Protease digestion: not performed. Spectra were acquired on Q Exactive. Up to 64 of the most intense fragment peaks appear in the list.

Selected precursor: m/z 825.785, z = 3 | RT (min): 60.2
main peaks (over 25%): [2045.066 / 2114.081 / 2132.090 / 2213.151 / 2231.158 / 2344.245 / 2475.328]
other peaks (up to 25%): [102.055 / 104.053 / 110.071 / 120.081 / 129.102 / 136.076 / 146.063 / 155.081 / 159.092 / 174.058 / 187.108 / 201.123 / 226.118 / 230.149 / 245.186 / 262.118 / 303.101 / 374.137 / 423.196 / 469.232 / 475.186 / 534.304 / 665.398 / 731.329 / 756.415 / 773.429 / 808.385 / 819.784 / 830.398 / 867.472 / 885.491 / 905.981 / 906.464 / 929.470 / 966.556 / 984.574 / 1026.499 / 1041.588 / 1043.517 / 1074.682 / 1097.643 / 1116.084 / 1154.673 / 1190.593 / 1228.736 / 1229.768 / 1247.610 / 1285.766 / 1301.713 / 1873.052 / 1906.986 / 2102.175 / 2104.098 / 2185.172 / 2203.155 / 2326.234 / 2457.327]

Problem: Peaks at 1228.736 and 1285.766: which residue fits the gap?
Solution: Between the peaks lies a gap of 57.030, matching glycine (G), for which the residue mass is 57.021.

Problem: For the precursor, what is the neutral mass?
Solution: In daltons, 2474.333, from (m/z − 1.00728) × 3.

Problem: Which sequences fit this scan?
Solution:
  (+42.01)-MEATKQVVNFGPGPAKLPHSVLL [0.99]

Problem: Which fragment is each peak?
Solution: immonium E (102.055), immonium M (104.053), immonium H (110.071), immonium F (120.081), a1 (146.063), int GP (155.081), b1 (174.058), int SV (187.108), int GPA (226.118), int TK (230.149), y2 (245.186), int NF (262.118), b2 (303.101), b3 (374.137), b4 (475.186), int PHSVL (534.304), y6 (665.398), b6 (731.329), precursor-H2O³⁺ (819.784), b7 (830.398), b17²⁺ (905.981), b8 (929.470), b9-NH3 (1026.499), b9 (1043.517), y10 (1074.682), b21²⁺ (1116.084), b10 (1190.593), y12 (1228.736), b11 (1247.610), y13 (1285.766), y18 (1873.052), b19 (2045.066), a20 (2104.098), b20-H2O (2114.081), b20 (2132.090), a21 (2203.155), b21-H2O (2213.151), b21 (2231.158), b22-H2O (2326.234), b22 (2344.245), precursor (2475.328)

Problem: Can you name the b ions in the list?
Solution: b1, b2, b3, b4, b6, b7, b8, b9, b10, b11, b17, b19, b20, b21 and b22.

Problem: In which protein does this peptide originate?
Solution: Phosphoserine aminotransferase (Psat1, Q99K85), residues 1 to 23.

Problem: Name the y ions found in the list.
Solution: y2, y6, y10, y12, y13 and y18.